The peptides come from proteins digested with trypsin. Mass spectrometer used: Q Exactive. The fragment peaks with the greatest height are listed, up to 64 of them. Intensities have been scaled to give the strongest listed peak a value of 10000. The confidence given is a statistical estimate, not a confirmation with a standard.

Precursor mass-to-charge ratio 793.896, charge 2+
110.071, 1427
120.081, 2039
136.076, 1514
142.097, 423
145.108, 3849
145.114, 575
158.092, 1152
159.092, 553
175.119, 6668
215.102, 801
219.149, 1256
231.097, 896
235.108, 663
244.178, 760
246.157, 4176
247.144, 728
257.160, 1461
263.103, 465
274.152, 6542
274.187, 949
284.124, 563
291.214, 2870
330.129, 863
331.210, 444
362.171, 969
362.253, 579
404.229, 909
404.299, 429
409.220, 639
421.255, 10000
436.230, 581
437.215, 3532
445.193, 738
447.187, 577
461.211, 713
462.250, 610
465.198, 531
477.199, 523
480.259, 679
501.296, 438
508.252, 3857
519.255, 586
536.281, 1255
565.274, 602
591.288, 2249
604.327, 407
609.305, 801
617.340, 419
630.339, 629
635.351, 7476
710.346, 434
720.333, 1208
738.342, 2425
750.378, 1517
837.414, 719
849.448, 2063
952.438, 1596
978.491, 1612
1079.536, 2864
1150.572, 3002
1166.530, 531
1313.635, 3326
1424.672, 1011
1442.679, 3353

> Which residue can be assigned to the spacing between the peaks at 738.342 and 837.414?
A gap of 99.072 fits valine (V), residue mass 99.068.

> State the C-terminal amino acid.
R, arginine.

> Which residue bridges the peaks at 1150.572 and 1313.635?
A gap of 163.063 fits tyrosine (Y), residue mass 163.063.

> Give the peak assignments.
F immonium 120.081, Y immonium 136.076, intact tag 145.108, y1-NH3+ 158.092, y1+ 175.119, VD internal 215.102, FV-CO internal 219.149, TE internal 231.097, YA internal 235.108, a1+ 246.157, FV internal 247.144, y2-NH3+ 257.160, DF internal 263.103, b1+ 274.152, y2+ 274.187, DVD internal 330.129, VDF internal 362.171, y3-NH3+ 404.229, a2+ 409.220, y3+ 421.255, b2+ 437.215, TEVD internal 445.193, YATE internal 465.198, DVDF internal 477.199, a3+ 480.259, b3+ 508.252, y4-NH3+ 519.255, y4+ 536.281, b4-H2O+ 591.288, b4+ 609.305, y5-H2O+ 617.340, y5+ 635.351, a5+ 710.346, b5-H2O+ 720.333, b5+ 738.342, y6+ 750.378, b6+ 837.414, y7+ 849.448, b7+ 952.438, y8+ 978.491, y9+ 1079.536, y10+ 1150.572, b9+ 1166.530, y11+ 1313.635

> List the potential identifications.
[iTRAQ4plex]-EYATEVDVDFVR, 99%